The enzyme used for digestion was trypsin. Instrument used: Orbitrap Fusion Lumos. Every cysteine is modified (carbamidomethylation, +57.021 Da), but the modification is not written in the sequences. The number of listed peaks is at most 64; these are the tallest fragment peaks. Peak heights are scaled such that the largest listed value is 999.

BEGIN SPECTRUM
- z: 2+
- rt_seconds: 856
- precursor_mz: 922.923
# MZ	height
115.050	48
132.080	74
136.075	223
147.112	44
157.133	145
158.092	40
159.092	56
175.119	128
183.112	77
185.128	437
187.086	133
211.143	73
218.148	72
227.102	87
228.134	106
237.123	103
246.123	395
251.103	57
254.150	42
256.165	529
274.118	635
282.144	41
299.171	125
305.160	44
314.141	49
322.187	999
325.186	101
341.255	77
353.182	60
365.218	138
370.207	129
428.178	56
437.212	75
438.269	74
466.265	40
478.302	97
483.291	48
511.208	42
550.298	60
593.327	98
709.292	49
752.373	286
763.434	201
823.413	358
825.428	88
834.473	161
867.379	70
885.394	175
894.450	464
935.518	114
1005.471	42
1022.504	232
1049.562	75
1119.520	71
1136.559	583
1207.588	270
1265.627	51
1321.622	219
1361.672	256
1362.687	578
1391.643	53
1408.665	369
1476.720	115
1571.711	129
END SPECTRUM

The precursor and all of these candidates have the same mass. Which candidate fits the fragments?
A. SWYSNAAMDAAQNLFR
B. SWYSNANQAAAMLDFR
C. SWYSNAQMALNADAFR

Best fit: B
Looking at matched b and y ions, we get 9 for A, 15 for B and 9 for C.

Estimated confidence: 99%
Peak assignments: 136.075 Imm-Y, 158.092 y1-17, 159.092 Imm-W, 175.119 y1, 246.123 a2, 251.103 internal-YS, 274.118 b2, 305.160 y2-17, 322.187 y2, 437.212 y3, 550.298 y4, 709.292 b6, 752.373 y6, 823.413 y7, 894.450 y8, 1005.471 y9-17, 1022.504 y9, 1119.520 y10-17, 1136.559 y10, 1207.588 y11, 1321.622 y12, 1391.643 y13-17, 1408.665 y13, 1571.711 y14